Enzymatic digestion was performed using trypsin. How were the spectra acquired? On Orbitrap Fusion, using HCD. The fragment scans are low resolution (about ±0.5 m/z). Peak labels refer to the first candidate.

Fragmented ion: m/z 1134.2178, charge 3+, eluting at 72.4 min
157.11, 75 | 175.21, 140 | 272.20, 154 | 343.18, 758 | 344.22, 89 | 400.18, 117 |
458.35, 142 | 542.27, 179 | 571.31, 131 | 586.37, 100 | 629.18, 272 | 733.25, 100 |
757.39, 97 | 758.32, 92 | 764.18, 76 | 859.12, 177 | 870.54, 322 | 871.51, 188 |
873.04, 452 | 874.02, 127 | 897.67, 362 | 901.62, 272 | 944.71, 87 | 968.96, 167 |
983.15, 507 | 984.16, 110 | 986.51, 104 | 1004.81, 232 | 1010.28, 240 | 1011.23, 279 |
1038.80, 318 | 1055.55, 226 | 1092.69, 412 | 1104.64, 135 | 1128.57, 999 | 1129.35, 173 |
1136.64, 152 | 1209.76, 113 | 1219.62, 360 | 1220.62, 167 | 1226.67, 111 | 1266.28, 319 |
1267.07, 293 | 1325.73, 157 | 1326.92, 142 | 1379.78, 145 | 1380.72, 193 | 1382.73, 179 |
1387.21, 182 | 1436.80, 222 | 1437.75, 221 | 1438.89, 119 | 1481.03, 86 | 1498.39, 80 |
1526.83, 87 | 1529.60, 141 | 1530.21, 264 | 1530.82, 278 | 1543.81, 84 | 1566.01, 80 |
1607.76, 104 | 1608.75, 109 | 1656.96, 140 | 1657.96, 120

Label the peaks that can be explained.
175.21 is y1, 272.20 is y2, 343.18 is y3, 458.35 is y4, 571.31 is y5, 757.39 is y6, 870.54 is y7, 1379.78 is y12, 1436.80 is y13, 1656.96 is y15, 897.67 is y16^2+, 1010.28 is y19^2+, 1038.80 is y20^2+, 1566.01 is y34^2+, 400.18 is b3, 542.27 is b5, 629.18 is b6, 1325.73 is b16, 1382.73 is b17, 1607.76 is b20, 873.04 is b21^2+, 901.62 is b22^2+, 983.15 is b23^2+, 1530.21 is b33^2+, 157.11 is y1-H2O, 1266.28 is y27^2+ or b29^2+, 1128.57 is precursor-H2O^3+, 871.51 is y7 M+1, 1326.92 is b16 M+1, 1437.75 is y13 M+1, 1608.75 is b20 M+1, 1657.96 is y15 M+1

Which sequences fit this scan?
RNEAASPGSGGGGGGLGPGAHGYGPSPIDLWLDAPR (prob. 99%)